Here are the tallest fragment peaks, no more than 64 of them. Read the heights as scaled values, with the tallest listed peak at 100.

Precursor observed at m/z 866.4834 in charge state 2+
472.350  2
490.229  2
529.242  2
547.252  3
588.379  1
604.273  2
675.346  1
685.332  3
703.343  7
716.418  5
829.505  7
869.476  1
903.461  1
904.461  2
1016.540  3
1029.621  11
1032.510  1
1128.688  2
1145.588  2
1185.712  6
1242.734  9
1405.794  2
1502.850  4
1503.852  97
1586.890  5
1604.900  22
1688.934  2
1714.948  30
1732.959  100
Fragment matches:
| m/z | ion |
|---|---|
| 472.350 | y4+ |
| 716.418 | y6+ |
| 829.505 | y7+ |
| 1029.621 | y8+ |
| 1128.688 | y9+ |
| 1185.712 | y10+ |
| 1242.734 | y11+ |
| 1405.794 | y12+ |
| 1502.850 | y13+ |
| 490.229 | b5+ |
| 547.252 | b6+ |
| 604.273 | b7+ |
| 703.343 | b8+ |
| 903.461 | b9+ |
| 1016.540 | b10+ |
| 1145.588 | b11+ |
| 529.242 | b6-H2O+ |
| 685.332 | b8-H2O+ |
| 675.346 | a8+ |
Leading candidate: GATPYGGVK(+72.02)LEDLIVK
P(correct): 90%
Modifications: lactylation on K9
Monoisotopic mass: 1730.9455 Da
Precursor mass error: +3.9 ppm
Share of listed intensity explained: 22%
Cleavages seen: 10 of 15
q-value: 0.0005
Protein match: Acetyl-CoA acetyltransferase, mitochondrial (Acat1, Q8QZT1)
Protein positions: 163-178
Neutral mass: 1730.952 Da
Order taken from the database: G1-T3, L13-K16

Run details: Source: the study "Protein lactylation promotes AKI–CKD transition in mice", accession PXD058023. In terms of species, the sample is from Mus musculus. The peptides come from proteins digested with trypsin. Mass spectrometer used: timsTOF Pro. Processing: isotope clusters collapsed and converted to charge 1; other peaks left as measured.